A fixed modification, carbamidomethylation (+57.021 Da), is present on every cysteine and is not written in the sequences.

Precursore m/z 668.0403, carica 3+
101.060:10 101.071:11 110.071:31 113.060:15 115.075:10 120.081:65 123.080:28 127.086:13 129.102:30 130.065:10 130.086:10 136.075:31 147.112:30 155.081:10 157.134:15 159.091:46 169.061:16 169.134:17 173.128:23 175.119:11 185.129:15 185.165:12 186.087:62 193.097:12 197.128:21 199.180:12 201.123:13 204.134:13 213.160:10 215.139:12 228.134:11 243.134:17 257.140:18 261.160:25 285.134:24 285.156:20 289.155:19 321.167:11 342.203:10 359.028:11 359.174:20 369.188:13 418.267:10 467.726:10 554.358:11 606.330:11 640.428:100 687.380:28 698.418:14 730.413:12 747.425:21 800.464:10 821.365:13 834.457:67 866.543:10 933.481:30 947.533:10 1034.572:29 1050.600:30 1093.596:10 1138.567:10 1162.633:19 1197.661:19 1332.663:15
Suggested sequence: GQVLEITVQSLSESIASLK, secure
Elemental formula: C87H152N22O31 | Mass error: -0.2 ppm | Matched intensity: 28% | Bond coverage: 9 of 18 | Neutral mass: 2001.099 Da | Order not fixed by the main ion series: G1-Q2, L4-V8, E13-I15, A16-L18
Marked peaks:
147.112	y1
418.267	y4
747.425	y7
834.457	y8
947.533	y9
1034.572	y10
1162.633	y11
186.087	b2
285.156	b3
129.102	y1-H2O
130.086	y1-NH3
201.123	y4-NH3 2+
169.061	b2-NH3
342.203	int. VLE
101.071	immonium Q

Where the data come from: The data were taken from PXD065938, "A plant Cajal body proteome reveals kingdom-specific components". The sample was obtained from Nicotiana benthamiana. The sample: material: leaf nuclear fractions and isolated Cajal bodies; extract: fluorescence-activated sorted nuclei and particles, crosslink reversed; method: label-free, Orbitrap Exploris 480, top20 HCD; pooled peak list. The digestion used trypsin. Fragments with a clear isotope pattern were recalculated as singly charged ions.